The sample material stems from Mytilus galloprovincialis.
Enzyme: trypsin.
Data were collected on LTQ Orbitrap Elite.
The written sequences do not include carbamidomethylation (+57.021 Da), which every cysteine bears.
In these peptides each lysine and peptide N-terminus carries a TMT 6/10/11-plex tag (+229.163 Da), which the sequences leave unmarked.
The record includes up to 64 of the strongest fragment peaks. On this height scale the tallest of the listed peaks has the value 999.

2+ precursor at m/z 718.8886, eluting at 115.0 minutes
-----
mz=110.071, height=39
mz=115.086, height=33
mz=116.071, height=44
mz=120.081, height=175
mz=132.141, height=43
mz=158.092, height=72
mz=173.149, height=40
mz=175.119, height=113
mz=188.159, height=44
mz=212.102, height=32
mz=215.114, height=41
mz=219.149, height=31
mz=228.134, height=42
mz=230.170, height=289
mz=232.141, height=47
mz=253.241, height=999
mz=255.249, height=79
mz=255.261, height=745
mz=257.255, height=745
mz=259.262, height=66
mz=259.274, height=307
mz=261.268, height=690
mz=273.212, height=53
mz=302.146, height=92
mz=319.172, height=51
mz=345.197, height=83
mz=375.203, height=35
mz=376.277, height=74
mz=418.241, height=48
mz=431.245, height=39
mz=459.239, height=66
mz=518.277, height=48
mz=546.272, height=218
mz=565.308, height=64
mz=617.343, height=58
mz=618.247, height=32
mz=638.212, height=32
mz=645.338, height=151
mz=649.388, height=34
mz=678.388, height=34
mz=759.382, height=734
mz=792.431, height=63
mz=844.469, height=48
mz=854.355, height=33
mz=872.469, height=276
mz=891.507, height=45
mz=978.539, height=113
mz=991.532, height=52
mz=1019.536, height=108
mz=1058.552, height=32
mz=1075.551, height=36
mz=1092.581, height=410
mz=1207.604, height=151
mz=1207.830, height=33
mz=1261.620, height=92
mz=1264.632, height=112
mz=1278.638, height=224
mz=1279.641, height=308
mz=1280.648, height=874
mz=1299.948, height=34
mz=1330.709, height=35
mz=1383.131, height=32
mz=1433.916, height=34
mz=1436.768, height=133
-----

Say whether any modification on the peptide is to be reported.
None to report.

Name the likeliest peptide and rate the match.
DNSVNIFVSGR, near certain

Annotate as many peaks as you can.
ion	m/z
y1	175.119
y2	232.141
y3	319.172
y4	418.241
y5	565.308
y6	678.388
y7	792.431
y8	891.507
y9	978.539
y10	1092.581
b1	345.197
b2	459.239
b3	546.272
b4	645.338
b5	759.382
b6	872.469
b7	1019.536
y1-NH3	158.092
y2-NH3	215.114
y3-NH3	302.146
y10-NH3	1075.551
a2	431.245
a3	518.277
a4	617.343
a6	844.469
precursor	1436.768
int NIF	375.203
F immonium	120.081
tag ion	230.170

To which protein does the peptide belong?
Uncharacterized protein (MGAL_10B020862, A0A8B6ERS9), residues 390 to 400 (not unique: other genes encoding it, 1).

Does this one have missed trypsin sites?
Missed sites: 0.

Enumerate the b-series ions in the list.
b1, b2, b3, b4, b5, b6 and b7.